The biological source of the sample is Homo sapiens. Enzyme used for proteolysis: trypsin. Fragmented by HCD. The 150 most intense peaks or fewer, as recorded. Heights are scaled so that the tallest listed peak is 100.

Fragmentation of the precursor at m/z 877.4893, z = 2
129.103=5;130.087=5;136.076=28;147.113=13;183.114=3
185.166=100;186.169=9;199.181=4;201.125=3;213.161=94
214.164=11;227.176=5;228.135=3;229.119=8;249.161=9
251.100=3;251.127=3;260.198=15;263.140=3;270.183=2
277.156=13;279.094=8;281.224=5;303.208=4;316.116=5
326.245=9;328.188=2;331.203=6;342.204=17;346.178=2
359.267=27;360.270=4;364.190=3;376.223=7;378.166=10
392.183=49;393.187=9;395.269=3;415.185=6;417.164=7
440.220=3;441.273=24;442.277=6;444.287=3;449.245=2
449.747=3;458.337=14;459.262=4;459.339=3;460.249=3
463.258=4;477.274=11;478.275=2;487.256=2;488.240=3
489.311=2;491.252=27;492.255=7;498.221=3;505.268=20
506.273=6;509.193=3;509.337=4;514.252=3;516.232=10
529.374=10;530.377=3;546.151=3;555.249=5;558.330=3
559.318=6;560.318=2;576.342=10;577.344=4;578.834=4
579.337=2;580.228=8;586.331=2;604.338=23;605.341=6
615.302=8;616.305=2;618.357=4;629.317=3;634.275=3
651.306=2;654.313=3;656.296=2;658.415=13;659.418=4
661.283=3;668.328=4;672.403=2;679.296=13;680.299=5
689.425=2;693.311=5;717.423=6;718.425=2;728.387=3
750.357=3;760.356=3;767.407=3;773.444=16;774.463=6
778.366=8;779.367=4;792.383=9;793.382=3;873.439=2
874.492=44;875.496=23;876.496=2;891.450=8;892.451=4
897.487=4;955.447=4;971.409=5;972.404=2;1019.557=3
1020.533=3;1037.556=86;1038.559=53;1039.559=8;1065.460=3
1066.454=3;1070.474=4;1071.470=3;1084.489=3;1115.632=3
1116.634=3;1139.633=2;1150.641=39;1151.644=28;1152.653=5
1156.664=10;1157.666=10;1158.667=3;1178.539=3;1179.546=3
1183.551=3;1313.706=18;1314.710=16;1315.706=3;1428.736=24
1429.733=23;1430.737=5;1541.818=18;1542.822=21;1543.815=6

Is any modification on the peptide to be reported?
No, there is none to report.

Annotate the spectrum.
129.103	y1-H2O
130.087	y1-NH3
136.076	imm. Y
147.113	y1
185.166	a2
186.169	a2 M+1
199.181	internal IL-CO
201.125	internal LD-CO
213.161	b2
214.164	b2 M+1
227.176	internal IL
229.119	internal LD
249.161	internal YL-CO
260.198	y2
270.183	internal AVV
277.156	internal YL
316.116	internal DEA
326.245	b3
342.204	internal ILD
359.267	y3
360.270	y3 M+1
392.183	internal LDY
393.187	internal LDY M+1
415.185	internal DEAV
417.164	internal TDEA
440.220	internal YLY
441.273	b4
442.277	b4 M+1
458.337	y4
459.339	y4 M+1
505.268	internal ILDY
506.273	internal ILDY M+1
509.193	internal YTDE
529.374	y5
530.377	y5 M+1
555.249	internal DYLY
576.342	a5
577.344	a5 M+1
586.331	b5-H2O
604.338	b5
605.341	b5 M+1
658.415	y6
659.418	y6 M+1
689.425	a6
717.423	b6
718.425	b6 M+1
773.444	y7
874.492	y8
875.496	y8 M+1
876.496	y8 M+2
1020.533	y9-NH3
1037.556	y9
1038.559	y9 M+1
1039.559	y9 M+2
1150.641	y10
1151.644	y10 M+1
1152.653	y10 M+2
1313.706	y11
1314.710	y11 M+1
1315.706	y11 M+2
1428.736	y12
1429.733	y12 M+1
1430.737	y12 M+2
1541.818	y13
1542.822	y13 M+1
1543.815	y13 M+2

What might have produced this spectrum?
VILDYLYTDEAVVIK - very strong, 99%

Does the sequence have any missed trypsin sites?
No.

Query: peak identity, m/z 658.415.
m/z: 658.415 | Ion: y6 | Description: the last 6 residues (EAVVIK), charge 1+